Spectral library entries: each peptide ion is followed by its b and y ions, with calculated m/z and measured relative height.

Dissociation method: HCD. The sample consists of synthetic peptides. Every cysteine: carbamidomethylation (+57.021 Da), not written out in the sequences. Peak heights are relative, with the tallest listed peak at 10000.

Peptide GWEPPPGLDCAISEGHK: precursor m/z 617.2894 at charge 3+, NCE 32
147.113;200 y(1)|244.108;7002 b(2)|279.138;100 y(5)^2|284.172;300 y(2)|341.193;700 y(3)|
373.151;600 b(3)|470.236;200 y(4)|557.268;1700 y(5)|593.780;300 y(11)^2|642.306;3401 y(12)^2|
670.352;600 y(6)|690.832;10000 y(13)^2|739.359;8101 y(14)^2|741.389;500 y(7)|901.420;700 y(8)|
1016.447;600 y(9)|1186.552;200 y(11)|1283.605;1200 y(12)|1380.658;400 y(13)

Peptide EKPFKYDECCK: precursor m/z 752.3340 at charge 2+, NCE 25
147.113;200 y(1)|258.145;300 b(2)|307.143;300 y(2)|467.174;400 y(3)|501.705;200 y(7)^2|
502.266;300 b(4)|575.239;100 y(8)^2|596.217;800 y(4)|623.765;10000 y(9)^2|630.361;300 b(5)|
679.281;200 b(10)^2|687.813;2100 y(10)^2|711.244;600 y(5)|874.307;1600 y(6)|908.451;500 b(7)|
1002.402;800 y(7)|1037.494;200 b(8)|1149.470;400 y(8)|1197.525;200 b(9)|1246.523;5200 y(9)|
1357.555;100 b(10)

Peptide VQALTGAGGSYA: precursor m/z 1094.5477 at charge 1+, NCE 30
228.134;5400 b(2)|253.118;1000 y(2)|299.171;10000 b(3)|412.255;2100 b(4)|513.303;2700 b(5)|
570.325;1600 b(6)|582.252;2200 y(7)|641.362;1200 b(7)|683.299;3799 y(8)|698.383;800 b(8)|
755.405;800 b(9)|796.384;1400 y(9)|842.437;700 b(10)

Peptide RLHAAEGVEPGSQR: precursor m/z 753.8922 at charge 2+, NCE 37
175.119;4062 y(1)|270.192;938 b(2)|482.254;938 b(9)^2|544.284;10000 y(5)|619.300;1562 y(12)^2|
678.368;2500 b(6)|735.390;938 b(7)|829.416;3125 y(8)|834.458;1562 b(8)|958.459;625 y(9)|
963.501;7812 b(9)|1029.496;2188 y(10)|1100.533;2500 y(11)|1237.592;1875 y(12)|1332.666;625 b(13)|
1350.676;1875 y(13)

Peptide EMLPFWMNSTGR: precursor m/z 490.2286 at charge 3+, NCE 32
175.119;3140 y(1)|232.140;1395 y(2)|261.090;3953 b(2)|333.188;698 y(3)|374.174;1860 b(3)|
420.220;4070 y(4)|471.227;465 b(4)|534.263;10000 y(5)|548.256;814 y(9)^2|618.296;1511 b(5)|
665.304;4187 y(6)|804.375;1279 b(6)|851.383;2441 y(7)|998.451;1047 y(8)

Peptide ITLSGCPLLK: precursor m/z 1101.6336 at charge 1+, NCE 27
470.334;10000 y(4)|630.364;1300 y(5)|632.307;1100 b(6)|687.386;1899 y(6)|729.360;1000 b(7)|
774.418;1899 y(7)|842.444;2900 b(8)|887.502;1899 y(8)|955.528;3401 b(9)

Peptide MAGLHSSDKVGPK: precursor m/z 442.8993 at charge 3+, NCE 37
147.113;1700 y(1)|203.085;1200 b(2)|244.166;4099 y(2)|255.628;100 b(5)^2|260.106;700 b(3)|
301.187;8799 y(3)|400.255;3201 y(4)|409.224;400 y(8)^2|477.754;6299 y(9)^2|510.249;100 b(5)|
528.350;2400 y(5)|534.296;600 y(10)^2|562.807;700 y(11)^2|598.325;2300 y(12)^2|643.377;1000 y(6)|
730.409;3401 y(7)|817.441;10000 y(8)|954.500;1600 y(9)